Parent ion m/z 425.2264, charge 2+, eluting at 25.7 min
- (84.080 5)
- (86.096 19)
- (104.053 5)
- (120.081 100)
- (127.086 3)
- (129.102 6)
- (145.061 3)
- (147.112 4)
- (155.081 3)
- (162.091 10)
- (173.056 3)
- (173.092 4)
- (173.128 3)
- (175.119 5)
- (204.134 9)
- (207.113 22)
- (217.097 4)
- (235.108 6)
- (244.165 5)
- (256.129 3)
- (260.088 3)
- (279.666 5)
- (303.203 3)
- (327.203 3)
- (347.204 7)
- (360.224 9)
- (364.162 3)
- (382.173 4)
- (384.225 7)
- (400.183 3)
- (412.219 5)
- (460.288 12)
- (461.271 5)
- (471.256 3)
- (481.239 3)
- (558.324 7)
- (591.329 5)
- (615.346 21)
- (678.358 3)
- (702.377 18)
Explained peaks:
- y1, 147.112
- y2, 204.134
- y3, 303.203
- y4, 360.224
- y5, 461.271
- y6, 558.324
- y6++, 279.666
- y7, 615.346
- y8, 702.377
- b2, 235.108
- y1-H2O, 129.102
- b2-H2O, 217.097
- a2, 207.113
- int. GP-CO, 127.086
- int. SG, 145.061
- int. GP, 155.081
- int. GPT, 256.129
- int. PTGVG, 412.219
- Imm-K-NH3, 84.080
- Imm-F, 120.081
Putative peptide: FSGPTGVGK, confident
Modifications: none; Chemical formula: C38H60N10O12; Theoretical neutral mass: 848.4392 Da; Explained intensity: 69%; Backbone bonds with an ion: 8 of 8; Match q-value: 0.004; Neutral mass: 848.438 Da; Order not fixed by the main ion series: none

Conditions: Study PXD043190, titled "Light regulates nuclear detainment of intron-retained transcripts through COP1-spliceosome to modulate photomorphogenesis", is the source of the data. Sample: Arabidopsis thaliana. Conditions of this sample: genotype: DCS3 overexpression (HA tag); treatment: immunoprecipitation bait DCS3 (HA tag). Proteins were digested with trypsin. Instrument: Orbitrap Fusion, HCD.